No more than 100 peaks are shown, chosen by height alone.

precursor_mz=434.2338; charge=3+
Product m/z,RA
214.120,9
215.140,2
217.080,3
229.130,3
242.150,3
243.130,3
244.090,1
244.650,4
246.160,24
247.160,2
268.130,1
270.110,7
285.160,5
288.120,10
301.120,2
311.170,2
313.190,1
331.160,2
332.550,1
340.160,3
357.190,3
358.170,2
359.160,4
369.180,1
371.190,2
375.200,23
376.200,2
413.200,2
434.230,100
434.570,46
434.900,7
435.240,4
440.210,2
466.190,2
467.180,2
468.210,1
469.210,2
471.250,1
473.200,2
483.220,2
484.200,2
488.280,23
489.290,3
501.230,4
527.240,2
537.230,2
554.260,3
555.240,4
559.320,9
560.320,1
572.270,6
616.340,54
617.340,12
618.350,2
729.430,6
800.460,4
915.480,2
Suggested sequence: NVATDALGALEAR, confident, 99%
Chemical formula: C54H93N17O20; Explained intensity: 53%; Backbone bonds with an ion: 10 of 12; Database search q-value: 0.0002; Observed mass: 1299.680 Da
Peak identities: 214.120 [b2]; 229.130 [y2-NH3]; 242.150 [int(ALG)]; 244.650 [y4 2+]; 246.160 [y2]; 268.130 [b3-NH3]; 270.110 [int(ATD-H2O)]; 285.160 [b3]; 288.120 [int(ATD)]; 313.190 [int(ALGA)]; 357.190 [y3-H2O]; 358.170 [y3-NH3]; 369.180 [b4-NH3]; 375.200 [y3]; 376.200 [y3 M+1]; 471.250 [y4-NH3]; 483.220 [b5-H2O]; 484.200 [b5-NH3]; 488.280 [y4]; 501.230 [b5]; 554.260 [b6-H2O]; 555.240 [b6-NH3]; 559.320 [y5]; 560.320 [y5 M+1]; 572.270 [b6]; 616.340 [y6]; 617.340 [y6 M+1]; 729.430 [y7]; 800.460 [y8]; 915.480 [y9]

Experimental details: Sample organism: Rattus norvegicus. Proteins were subjected to digestion with trypsin. Spectra were acquired on Q Exactive HF-X.